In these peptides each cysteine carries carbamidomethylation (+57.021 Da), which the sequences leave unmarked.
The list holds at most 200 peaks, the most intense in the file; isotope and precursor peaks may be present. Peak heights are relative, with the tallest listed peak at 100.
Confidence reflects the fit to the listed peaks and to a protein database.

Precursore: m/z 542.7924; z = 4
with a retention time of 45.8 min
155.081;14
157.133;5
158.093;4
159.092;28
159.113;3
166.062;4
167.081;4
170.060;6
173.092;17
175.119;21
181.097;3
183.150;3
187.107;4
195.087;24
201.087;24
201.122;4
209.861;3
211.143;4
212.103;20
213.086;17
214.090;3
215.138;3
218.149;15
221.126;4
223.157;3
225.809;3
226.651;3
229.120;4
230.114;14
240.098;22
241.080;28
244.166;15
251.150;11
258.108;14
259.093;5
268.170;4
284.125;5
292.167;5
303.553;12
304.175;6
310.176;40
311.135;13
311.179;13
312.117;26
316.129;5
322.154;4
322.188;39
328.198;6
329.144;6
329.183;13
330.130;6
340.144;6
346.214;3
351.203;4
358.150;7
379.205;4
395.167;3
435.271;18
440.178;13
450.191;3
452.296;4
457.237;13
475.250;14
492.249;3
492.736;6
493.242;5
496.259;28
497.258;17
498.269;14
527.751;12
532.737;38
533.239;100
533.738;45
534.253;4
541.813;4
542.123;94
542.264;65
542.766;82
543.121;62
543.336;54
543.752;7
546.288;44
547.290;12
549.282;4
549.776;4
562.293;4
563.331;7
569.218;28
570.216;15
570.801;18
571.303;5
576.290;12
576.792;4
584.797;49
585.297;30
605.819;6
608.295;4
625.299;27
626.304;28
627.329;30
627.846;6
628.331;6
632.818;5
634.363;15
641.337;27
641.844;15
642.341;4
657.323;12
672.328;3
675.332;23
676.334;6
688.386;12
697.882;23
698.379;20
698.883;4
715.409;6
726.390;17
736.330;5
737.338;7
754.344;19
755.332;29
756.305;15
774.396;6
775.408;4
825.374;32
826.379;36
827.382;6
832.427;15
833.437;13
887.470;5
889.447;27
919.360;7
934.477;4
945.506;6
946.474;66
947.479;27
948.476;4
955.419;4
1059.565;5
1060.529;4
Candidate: AIHIQAENGPHLLVEAEQAK [0.99]
Mods: none
Chemical formula: C95H154N28O30
Explained intensity: 24%
Bonds covered: 13 of 19
Protein match: Hyaluronan and proteoglycan link protein 1 (HAPLN1, P10915)
Position in protein: 29-48
Species: Homo sapiens
Precursor neutral mass: 2167.140 Da
Stretches of unproven order: A1-H3, E7-G9, P10-H11, A19-K20
Annotation: 157.133 a2, 201.122 y2-NH3, 218.149 y2, 229.120 y4-H2O++, 304.175 b3-H2O, 311.135 internal QAE-H2O, 312.117 internal EAE-H2O, 322.188 b3, 328.198 y3-H2O, 329.144 internal QAE, 329.183 y3-NH3, 330.130 internal EAE, 346.214 y3, 435.271 b4, 457.237 y4-H2O, 475.250 y4, 546.288 y5, 547.290 y5 isotope, 563.331 b5, 576.290 b11-NH3++, 576.792 b11-NH3++ isotope, 584.797 b11++, 585.297 b11++ isotope, 632.818 b12-NH3++, 634.363 b6, 641.337 b12++, 641.844 b12++ isotope, 642.341 b12++ 2nd isotope, 657.323 y6-H2O, 675.332 y6, 676.334 y6 isotope, 697.882 b13++, 698.379 b13++ isotope, 698.883 b13++ 2nd isotope, 774.396 y7, 887.470 y8, 934.477 b9

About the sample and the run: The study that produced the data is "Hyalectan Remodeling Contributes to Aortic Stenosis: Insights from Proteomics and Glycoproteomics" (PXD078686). Species of origin: Homo sapiens. Recorded for this sample: material: aortic valve leaflet; extract: 4 M guanidine hydrochloride extract (core matrisome), deglycosylated. Digested with trypsin. How were the spectra acquired? On Q Exactive HF, using HCD.